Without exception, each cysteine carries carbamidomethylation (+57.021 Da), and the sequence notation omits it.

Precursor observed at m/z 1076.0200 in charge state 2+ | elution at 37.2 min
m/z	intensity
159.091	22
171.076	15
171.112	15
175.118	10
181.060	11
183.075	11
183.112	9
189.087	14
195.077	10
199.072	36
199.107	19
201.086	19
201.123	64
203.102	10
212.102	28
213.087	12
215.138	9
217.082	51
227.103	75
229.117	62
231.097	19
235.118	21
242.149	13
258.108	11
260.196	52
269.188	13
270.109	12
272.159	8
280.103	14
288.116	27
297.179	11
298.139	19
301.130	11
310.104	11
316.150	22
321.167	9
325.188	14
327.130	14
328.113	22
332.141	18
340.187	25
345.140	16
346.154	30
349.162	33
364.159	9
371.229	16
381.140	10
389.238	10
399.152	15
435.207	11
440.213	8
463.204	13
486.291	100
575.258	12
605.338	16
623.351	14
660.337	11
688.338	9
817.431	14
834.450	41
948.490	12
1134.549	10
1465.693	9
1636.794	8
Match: VESEAGLTETWNPNHPELK
Probability correct: 99%
Modified residues: none; Monoisotopic mass: 2150.0280 Da; Intensity explained: 47%; Bond coverage: 9 of 18; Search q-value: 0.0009; Neutral mass: 2150.025 Da; Order taken from the database: V1-E2, E4-L7, T8-W11, P13-N14, L18-K19
Labelled peaks:
y2 260.20
y3 389.24
y4 486.29
y5 623.35
y7 834.45
y8 948.49
y12 1465.69
b2 229.12
b3 316.15
y3-H2O 371.23
y5-H2O 605.34
b3-H2O 298.14
a2 201.12
internal-AGL 242.15
internal-EAG 258.11
internal-GLT 272.16
internal-PEL 340.19
internal-SEAG 345.14
internal-PNH 349.16
internal-HPE 364.16
internal-NPNH 463.20
internal-PNHPE 575.26
internal-PNHPEL 688.34
imm W 159.09

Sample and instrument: Digestion of the proteins employed trypsin. Fragmentation: HCD.